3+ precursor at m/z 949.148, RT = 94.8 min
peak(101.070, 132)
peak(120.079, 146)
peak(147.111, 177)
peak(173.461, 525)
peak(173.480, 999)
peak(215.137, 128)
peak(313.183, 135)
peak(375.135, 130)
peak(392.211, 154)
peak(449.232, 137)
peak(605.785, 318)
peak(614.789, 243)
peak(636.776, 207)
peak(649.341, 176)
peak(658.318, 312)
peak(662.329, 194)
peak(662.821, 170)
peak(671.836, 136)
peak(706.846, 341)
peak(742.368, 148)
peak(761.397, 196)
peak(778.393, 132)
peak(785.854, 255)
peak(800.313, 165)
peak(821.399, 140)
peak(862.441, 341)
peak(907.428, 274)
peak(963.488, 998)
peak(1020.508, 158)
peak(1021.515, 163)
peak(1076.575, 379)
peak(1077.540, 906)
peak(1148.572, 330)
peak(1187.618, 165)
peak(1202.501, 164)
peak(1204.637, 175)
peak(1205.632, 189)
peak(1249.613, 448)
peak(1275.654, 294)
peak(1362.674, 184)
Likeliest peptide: LAQQDKAEQDTLAALTAGLEESLGSSAK
Est. probability: 99%
PTMs: none
Formula: C119H201N33O47
Cleavages seen: 14 of 27
Residues the ladder does not order: L1-Q3, Q4-T11, L12-A13, S22-L23, S25-A27
Fragment matches: y1 = 147.111 | y4 = 392.211 | y5 = 449.232 | y7 = 649.341 | y8 = 778.393 | y9 = 907.428 | y10 = 1020.508 | y11 = 1077.540 | y12 = 1148.572 | y13 = 1249.613 | b3 = 313.183 | b11²⁺ = 614.789 | b13²⁺ = 706.846 | b14²⁺ = 742.368 | b11-H2O²⁺ = 605.785 | b12-H2O²⁺ = 662.329 | b12-NH3²⁺ = 662.821 | internal-TL = 215.137 | Imm-Q = 101.070 | y10 M+1 = 1021.515

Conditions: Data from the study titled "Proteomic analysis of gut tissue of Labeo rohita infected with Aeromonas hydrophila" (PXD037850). The sample is from Labeo rohita. Sample details: material: intestine tissue; treatment: vehicle (PBS injection); time: 48 hours post infection. Cleavage enzyme: trypsin. Setup: Orbitrap Fusion, HCD.